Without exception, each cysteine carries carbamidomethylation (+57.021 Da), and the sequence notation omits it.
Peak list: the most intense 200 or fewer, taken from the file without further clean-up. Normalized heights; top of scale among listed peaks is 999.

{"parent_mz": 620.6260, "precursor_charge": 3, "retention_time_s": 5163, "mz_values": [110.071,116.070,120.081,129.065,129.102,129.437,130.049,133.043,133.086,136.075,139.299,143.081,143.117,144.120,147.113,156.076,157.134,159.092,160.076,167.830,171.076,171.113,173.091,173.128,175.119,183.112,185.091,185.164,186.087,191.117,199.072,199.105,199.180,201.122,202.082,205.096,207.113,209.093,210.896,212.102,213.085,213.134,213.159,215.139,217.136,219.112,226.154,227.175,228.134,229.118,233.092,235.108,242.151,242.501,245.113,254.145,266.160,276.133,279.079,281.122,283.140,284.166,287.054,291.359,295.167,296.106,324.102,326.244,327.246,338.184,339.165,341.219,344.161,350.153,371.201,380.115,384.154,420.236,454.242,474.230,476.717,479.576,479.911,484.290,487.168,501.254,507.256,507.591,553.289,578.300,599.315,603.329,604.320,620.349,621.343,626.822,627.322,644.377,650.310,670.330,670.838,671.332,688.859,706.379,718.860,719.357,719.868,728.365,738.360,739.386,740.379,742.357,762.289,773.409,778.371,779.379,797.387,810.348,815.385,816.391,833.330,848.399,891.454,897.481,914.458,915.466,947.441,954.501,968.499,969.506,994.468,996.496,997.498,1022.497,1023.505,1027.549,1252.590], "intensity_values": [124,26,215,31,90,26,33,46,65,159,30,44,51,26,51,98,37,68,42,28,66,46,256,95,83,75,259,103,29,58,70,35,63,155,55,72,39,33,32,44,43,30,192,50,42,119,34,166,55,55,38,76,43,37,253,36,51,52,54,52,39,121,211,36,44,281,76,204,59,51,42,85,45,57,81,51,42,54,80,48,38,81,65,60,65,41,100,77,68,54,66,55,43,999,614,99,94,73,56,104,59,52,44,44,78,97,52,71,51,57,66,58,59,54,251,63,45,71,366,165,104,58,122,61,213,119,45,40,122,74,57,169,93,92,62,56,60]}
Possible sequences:
* CYYAFGALVSEDLSHK [99%]
Monoisotopic mass: 1858.8560 Da
Precursor mass error: +0.1 ppm
Intensity explained: 24%
Bond coverage: 13 of 15
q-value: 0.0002
Observed mass: 1858.856 Da
Assignments: y7 at 815.385, a2 at 296.106, imm(F) at 120.081, y8 at 914.458, y7 M+1 at 816.391, imm(Y) at 136.075, imm(H) at 110.071, y2 at 284.166, y8 M+1 at 915.466, b7 at 833.330, y1-H2O at 129.102, int. GALV at 341.219, y3 at 371.201, b2 at 324.102, y6 at 728.365, y5 at 599.315, b3 at 487.168, y4 at 484.290, b6 at 762.289, y9 at 1027.549, y11(2+) at 578.300, int. AFG at 276.133, y1 at 147.113, y2-H2O at 266.160, int. LSH at 338.184, a1 at 133.043, y7-H2O at 797.387, int. GAL at 242.151

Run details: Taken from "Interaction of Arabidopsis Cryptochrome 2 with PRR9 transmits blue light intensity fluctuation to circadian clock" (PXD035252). The sample is from Arabidopsis thaliana. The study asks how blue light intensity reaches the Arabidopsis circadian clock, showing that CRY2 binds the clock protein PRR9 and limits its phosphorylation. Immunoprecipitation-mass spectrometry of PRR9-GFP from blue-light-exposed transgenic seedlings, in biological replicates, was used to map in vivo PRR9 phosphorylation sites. Recorded for this sample: genotype: PRR9:PRR9-GFP transgenic; material: seedlings; treatment: blue light 40 µmol m-2 s-1; time: 5 h blue light from ZT0 (ZT5); medium: MS medium with 3% sucrose; extract: GFP-Trap immunoprecipitation of PRR9-GFP, on-bead trypsin digest. Enzyme: trypsin. The measurements used Orbitrap Fusion Lumos as the mass spectrometer and HCD for fragmentation.